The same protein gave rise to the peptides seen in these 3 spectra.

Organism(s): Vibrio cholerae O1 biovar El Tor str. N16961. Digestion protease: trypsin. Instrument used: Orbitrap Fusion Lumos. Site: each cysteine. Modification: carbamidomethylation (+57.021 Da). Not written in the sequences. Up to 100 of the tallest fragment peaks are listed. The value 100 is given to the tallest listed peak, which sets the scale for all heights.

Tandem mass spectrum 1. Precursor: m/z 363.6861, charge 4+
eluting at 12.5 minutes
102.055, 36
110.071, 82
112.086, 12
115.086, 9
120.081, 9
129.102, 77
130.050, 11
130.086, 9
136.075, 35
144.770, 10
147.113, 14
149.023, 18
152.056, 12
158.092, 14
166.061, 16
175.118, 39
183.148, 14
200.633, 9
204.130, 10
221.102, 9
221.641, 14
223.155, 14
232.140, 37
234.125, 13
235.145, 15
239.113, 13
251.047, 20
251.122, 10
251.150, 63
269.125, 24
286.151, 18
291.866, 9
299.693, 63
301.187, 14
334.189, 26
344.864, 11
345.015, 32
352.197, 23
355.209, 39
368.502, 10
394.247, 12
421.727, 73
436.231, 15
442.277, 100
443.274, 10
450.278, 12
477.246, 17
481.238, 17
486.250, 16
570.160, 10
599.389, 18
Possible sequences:
#1 IHTEEDERPIGR - 99%
Fragment ions:
102.055 → imm. E
110.071 → imm. H
112.086 → imm. R-NH3
158.092 → y1-NH3
175.118 → y1
221.102 → int. HT-H2O
221.641 → y4^2
223.155 → a2
232.140 → y2
239.113 → int. HT
251.150 → b2
286.151 → int. ER
299.693 → y5^2
334.189 → b3-H2O
352.197 → b3
355.209 → y6-H2O^2
421.727 → y7^2
442.277 → y4
477.246 → y8-H2O^2
481.238 → b4
486.250 → y8^2

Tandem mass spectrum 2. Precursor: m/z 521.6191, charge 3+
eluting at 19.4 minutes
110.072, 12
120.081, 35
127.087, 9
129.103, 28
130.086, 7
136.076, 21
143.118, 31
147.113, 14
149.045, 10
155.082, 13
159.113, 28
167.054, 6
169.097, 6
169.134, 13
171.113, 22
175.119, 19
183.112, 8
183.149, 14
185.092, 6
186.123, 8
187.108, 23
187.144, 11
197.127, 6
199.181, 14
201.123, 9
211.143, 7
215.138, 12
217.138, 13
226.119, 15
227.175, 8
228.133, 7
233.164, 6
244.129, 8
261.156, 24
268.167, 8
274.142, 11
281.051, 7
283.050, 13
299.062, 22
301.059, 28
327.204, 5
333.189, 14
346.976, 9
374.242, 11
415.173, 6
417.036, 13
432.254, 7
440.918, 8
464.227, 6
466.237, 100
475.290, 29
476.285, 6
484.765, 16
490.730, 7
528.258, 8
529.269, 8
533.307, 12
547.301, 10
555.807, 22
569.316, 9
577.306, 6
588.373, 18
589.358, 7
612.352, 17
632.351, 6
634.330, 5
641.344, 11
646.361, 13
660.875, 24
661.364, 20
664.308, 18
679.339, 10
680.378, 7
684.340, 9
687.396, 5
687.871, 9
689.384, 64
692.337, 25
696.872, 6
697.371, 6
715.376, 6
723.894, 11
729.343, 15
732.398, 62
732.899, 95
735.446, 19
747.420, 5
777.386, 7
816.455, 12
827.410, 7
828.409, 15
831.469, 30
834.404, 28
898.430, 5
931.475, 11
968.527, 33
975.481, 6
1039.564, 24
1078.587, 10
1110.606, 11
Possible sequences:
#1 VAEGKDEVFITLNK - 99%
Fragment ions:
120.081 → imm. F
129.103 → y1-H2O
130.086 → y1-NH3
143.118 → a2
147.113 → y1
171.113 → b2
244.129 → y2-NH3
261.156 → y2
374.242 → y3
475.290 → y4
588.373 → y5
632.351 → y11^2
687.871 → y12-H2O^2
696.872 → y12^2
697.371 → y12^2 M+1
729.343 → b7
732.398 → y13^2
732.899 → y13^2 M+1
735.446 → y6
828.409 → b8
975.481 → b9
1078.587 → y9
Another precursor seems to contribute: YHNIIIM[Oxidation]TDADVDGSHIR [z=4] - y1 175.119, b3 415.173, b4 528.258, y5 569.316, b5 641.344, y6 684.340

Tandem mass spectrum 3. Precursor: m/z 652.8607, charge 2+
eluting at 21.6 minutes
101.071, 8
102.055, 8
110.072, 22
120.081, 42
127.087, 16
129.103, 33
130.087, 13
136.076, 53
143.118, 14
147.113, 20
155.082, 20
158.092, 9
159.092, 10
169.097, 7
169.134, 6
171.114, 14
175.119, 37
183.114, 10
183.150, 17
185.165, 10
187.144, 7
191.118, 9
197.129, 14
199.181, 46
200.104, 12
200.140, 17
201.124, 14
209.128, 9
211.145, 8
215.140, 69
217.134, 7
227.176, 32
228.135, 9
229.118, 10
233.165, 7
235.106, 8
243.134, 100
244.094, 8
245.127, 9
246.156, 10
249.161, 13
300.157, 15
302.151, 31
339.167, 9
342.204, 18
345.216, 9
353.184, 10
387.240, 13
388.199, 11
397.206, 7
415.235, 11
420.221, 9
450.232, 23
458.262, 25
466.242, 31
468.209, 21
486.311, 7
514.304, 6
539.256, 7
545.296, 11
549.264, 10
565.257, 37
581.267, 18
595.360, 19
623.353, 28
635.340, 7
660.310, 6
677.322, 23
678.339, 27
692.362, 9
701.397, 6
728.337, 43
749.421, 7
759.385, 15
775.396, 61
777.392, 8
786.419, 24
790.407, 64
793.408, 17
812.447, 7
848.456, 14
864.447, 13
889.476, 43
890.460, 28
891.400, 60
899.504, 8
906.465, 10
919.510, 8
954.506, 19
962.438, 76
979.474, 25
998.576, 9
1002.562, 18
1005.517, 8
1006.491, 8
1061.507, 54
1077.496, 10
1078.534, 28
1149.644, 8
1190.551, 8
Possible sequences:
#1 LLVDATFSPVDK - 99%
Fragment ions:
120.081 → imm. F
129.103 → y1-H2O
130.087 → y1-NH3
147.113 → y1
199.181 → a2
227.176 → b2
388.199 → y7-H2O^2
397.206 → y7^2
458.262 → y4
545.296 → y5
692.362 → y6
775.396 → y7-H2O
793.408 → y7
864.447 → y8
962.438 → y9-NH3
979.474 → y9
1061.507 → y10-NH3
1078.534 → y10

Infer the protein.
DNA-directed RNA polymerase subunit alpha (rpoA, Q9KP08).

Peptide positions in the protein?
VAEGKDEVFITLNK (92-105), IHTEEDERPIGR (160-171), LLVDATFSPVDK (172-183).

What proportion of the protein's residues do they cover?
Covered residues: 38/330 (12%).